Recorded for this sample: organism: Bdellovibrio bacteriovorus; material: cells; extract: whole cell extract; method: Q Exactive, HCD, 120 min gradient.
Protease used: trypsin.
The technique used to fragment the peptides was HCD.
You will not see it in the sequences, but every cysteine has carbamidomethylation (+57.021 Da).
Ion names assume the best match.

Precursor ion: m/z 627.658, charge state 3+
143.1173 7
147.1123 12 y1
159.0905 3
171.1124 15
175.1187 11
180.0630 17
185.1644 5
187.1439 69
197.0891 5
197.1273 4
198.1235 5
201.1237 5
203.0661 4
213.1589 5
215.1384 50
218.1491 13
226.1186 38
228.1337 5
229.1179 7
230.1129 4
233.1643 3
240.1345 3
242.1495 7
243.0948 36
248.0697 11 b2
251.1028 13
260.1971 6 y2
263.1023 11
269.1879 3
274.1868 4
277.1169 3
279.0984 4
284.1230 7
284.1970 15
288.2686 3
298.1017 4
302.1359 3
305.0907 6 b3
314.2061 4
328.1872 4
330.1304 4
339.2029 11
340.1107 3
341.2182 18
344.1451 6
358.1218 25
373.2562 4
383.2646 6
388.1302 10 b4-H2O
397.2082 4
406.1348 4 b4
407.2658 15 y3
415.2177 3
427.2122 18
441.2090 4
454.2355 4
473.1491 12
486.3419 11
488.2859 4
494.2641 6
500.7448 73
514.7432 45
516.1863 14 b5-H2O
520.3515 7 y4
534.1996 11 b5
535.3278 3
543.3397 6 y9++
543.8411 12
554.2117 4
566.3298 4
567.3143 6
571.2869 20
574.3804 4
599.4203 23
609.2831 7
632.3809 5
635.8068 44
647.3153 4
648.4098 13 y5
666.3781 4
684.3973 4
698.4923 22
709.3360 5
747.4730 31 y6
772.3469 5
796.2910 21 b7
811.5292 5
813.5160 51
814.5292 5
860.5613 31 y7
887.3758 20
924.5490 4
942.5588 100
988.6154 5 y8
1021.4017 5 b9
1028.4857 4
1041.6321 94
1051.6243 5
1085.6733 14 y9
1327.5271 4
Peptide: CSGTQFDPQLVQIFLK
Reliability: 0.99
Modified residues: only the fixed ones; Calculated monoisotopic mass: 1879.9502 Da; Cleavages seen: 13 of 15; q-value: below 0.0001; Protein: Integral HD domain-containing protein (B9G79_07115, A0A1Z3N7E1); Neutral mass: 1879.952 Da
Likely also present: TLVEDVLLVVR, 2+, precursor 628.39. Ions: 175.1187: y1; 215.1384: b2; 274.1868: y2; 314.2061: b3; 373.2562: y3; 486.3419: y4; 599.4203: y5; 698.4923: y6; 813.5160: y7; 942.5588: y8; 1041.6321: y9